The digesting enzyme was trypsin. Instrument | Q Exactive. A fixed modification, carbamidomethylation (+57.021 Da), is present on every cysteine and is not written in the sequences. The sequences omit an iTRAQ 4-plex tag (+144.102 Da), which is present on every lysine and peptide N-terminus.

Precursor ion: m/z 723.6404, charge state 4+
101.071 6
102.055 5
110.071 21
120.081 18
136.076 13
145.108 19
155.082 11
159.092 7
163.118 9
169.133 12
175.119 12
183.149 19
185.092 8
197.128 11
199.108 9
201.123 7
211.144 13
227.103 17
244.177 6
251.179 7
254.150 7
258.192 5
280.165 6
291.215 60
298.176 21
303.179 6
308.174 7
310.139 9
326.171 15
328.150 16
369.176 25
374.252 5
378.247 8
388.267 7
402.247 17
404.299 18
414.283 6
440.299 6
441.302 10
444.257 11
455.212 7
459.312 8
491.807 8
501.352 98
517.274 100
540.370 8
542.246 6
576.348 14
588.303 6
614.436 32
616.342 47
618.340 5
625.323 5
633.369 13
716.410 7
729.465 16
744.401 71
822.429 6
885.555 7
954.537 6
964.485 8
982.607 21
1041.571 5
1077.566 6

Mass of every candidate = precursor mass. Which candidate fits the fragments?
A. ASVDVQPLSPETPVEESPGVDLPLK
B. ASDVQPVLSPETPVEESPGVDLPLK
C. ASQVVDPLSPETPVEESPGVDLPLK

A, namely ASVDVQPLSPETPVEESPGVDLPLK.

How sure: confident
Labelled peaks: {"b4": 517.274, "y3": 501.352, "b6": 744.401, "y1": 291.215, "b5": 616.342, "y4": 614.436, "int PGVD": 369.176, "y8": 982.607, "int PLS": 298.176, "int PL-28": 183.149, "tag ion": 145.108, "y2": 404.299, "int PE": 227.103, "b3": 402.247, "int PET": 328.150, "y5": 729.465, "int PVE": 326.171, "int PL": 211.144, "int PV-28": 169.133, "int PV": 197.128, "int PG": 155.082, "int TP": 199.108, "int PET-18": 310.139, "y8(2+)": 491.807, "int SP": 185.092, "int PVEE": 455.212, "int PGV": 254.150, "y7": 885.555, "a6": 716.410, "y3(2+)": 251.179, "int LS": 201.123, "int PLS-18": 280.165, "b2": 303.179, "int PVEES": 542.246, "Imm-Q": 101.071, "b8": 954.537, "b9": 1041.571, "Imm-E": 102.055, "int PLSPET": 625.323, "a3": 374.252}